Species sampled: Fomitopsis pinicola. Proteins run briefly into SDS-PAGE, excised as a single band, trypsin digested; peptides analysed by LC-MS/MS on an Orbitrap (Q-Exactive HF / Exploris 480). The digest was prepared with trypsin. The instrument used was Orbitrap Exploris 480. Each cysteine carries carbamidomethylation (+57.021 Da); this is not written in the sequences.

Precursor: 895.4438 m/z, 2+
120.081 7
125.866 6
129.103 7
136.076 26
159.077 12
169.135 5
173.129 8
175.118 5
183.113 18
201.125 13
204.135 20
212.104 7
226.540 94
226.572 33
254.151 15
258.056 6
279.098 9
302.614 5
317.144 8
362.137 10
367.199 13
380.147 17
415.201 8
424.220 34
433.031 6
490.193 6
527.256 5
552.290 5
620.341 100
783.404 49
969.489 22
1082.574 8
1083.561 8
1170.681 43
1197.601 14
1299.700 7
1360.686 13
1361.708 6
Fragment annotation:
y2 +GK: 204.135
y3 +Y: 367.199
y4 +G: 424.220
y6 +PV: 620.341
y7 +Y: 783.404
y8 +W: 969.489
y9 +L: 1082.574
y10 +D: 1197.601
b2 +LS: 201.125
y1-H2O: 129.103
b2-H2O: 183.113
b3-H2O: 254.151
a2: 173.129
int SA: 159.077
int YD: 279.098
int SAGT: 317.144
int TYD-H2O: 362.137
int TYD: 380.147
int DLW: 415.201
immonium Y: 136.076
Suggested sequence: LSAGTYDLWYPVGYGK
ID confidence: high
Runners-up: none
Molecular formula: C86H120N18O24
Calculated mass: 1788.8723 Da
Error: +0.4 ppm
Share of listed intensity explained: 61%
Measured neutral mass: 1788.873 Da
Order not shown by the fragments: L1-S2, A3-Y6, P11-V12, G15-K16